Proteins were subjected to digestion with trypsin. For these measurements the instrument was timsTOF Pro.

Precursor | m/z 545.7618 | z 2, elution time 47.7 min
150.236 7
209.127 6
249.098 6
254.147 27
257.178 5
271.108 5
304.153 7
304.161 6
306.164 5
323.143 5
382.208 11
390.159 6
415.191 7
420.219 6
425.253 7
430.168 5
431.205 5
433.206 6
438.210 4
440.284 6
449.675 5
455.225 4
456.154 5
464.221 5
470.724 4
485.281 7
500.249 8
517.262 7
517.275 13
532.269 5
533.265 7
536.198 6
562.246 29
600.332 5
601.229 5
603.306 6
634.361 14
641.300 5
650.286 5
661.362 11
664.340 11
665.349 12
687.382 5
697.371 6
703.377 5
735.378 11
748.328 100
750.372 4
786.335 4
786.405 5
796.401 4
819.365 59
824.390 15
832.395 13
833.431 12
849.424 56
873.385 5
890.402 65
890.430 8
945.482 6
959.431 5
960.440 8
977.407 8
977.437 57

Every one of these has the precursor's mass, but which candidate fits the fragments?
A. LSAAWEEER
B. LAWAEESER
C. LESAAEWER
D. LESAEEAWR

Best fit: A

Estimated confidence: 0.99
Fragment assignments: 304.161 -> y2+, 433.206 -> y3+, 562.246 -> y4+, 748.328 -> y5+, 819.365 -> y6+, 890.402 -> y7+, 977.437 -> y8+, 415.191 -> y3-H2O+, 873.385 -> y7-NH3+, 959.431 -> y8-H2O+, 254.147 -> b3-H2O+